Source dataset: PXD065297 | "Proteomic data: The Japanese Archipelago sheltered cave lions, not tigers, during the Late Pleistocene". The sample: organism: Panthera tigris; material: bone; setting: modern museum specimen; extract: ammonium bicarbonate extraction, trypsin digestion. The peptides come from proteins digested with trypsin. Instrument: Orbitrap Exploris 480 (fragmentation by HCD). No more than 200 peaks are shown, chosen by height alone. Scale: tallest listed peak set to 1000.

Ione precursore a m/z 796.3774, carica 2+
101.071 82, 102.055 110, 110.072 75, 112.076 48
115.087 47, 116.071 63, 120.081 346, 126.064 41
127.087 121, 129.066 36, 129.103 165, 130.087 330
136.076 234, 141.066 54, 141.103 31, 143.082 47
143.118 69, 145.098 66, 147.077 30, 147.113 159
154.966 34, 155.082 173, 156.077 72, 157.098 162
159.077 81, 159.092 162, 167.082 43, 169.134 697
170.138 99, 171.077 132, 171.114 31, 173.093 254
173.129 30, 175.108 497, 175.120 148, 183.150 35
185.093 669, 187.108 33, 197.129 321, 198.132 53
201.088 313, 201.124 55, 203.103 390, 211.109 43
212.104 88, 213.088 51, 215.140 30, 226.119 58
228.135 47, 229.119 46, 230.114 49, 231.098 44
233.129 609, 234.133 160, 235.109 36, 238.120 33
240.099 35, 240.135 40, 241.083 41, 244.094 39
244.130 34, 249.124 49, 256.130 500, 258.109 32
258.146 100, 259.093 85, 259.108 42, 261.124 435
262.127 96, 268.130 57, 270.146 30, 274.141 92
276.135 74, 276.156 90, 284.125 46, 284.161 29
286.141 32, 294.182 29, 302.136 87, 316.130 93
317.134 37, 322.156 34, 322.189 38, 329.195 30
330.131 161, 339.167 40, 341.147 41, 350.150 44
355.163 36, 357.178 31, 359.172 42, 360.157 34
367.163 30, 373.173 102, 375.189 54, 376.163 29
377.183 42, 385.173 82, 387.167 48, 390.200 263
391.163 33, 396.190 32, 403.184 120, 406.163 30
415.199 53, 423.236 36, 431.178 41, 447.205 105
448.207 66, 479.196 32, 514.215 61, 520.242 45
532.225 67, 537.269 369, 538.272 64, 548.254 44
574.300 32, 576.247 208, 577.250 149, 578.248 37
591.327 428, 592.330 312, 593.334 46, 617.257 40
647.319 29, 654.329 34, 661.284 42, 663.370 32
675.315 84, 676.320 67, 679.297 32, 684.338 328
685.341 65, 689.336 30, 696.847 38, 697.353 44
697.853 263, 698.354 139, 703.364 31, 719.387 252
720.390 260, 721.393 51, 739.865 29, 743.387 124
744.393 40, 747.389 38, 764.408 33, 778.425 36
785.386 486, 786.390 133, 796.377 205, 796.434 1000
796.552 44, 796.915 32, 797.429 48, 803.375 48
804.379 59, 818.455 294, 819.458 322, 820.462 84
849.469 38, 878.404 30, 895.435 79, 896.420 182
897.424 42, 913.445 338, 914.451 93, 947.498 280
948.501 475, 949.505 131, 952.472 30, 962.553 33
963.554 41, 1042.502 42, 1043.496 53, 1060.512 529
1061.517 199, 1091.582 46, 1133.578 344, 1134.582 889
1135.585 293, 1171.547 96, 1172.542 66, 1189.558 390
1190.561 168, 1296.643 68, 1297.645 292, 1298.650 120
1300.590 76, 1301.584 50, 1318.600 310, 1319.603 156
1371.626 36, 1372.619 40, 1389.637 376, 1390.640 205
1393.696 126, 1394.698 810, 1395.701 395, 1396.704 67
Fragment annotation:
y1 +K	147.11
y2 +E	276.16
y3 +N	390.20
y4 +F	537.27
y5 +F	684.34
y6 +T	785.39
y7 +Q	913.45
y8 +F	1060.51
y9 +E	1189.56
y10 +E	1318.60
y11 +A	1389.64
b2 +TT	203.10
b3 +A	274.14
b4 +E	403.18
b5 +E	532.23
b6 +F	679.30
y1-H2O	129.10
y1-NH3	130.09
y2-H2O	258.15
y3-NH3	373.17
y4-NH3	520.24
y7-H2O	895.44
y7-NH3	896.42
y8-H2O	1042.50
y8-NH3	1043.50
y9-H2O	1171.55
y10-H2O	1300.59
y11-H2O	1371.63
y11-NH3	1372.62
b2-H2O	185.09
b3-H2O	256.13
b4-H2O	385.17
b5-H2O	514.22
b6-H2O	661.28
a2	175.11
a4	375.19
internal-TAE-H2O	284.13
internal-TAE	302.14
internal-AEE	330.13
internal-FQT-H2O	359.17
internal-FQT	377.18
internal-FNE	391.16
internal-EEF	406.16
internal-TAEE	431.18
immonium Q	101.07
immonium E	102.06
immonium F	120.08
y4 iso1	538.27
y5 iso1	685.34
y6 iso1	786.39
y7-NH3 iso1	897.42
y7 iso1	914.45
y8 iso1	1061.52
y9-H2O iso1	1172.54
y9 iso1	1190.56
y10-H2O iso1	1301.58
y10 iso1	1319.60
y11 iso1	1390.64
Suggested sequence: TTAEEFQTFFNEK, strong, 90%
Formula: C72H102N16O25 | Theoretical neutral mass: 1590.7202 Da | Explained intensity: 37% | Bond coverage: 11 of 12 | Residues the ladder does not order: none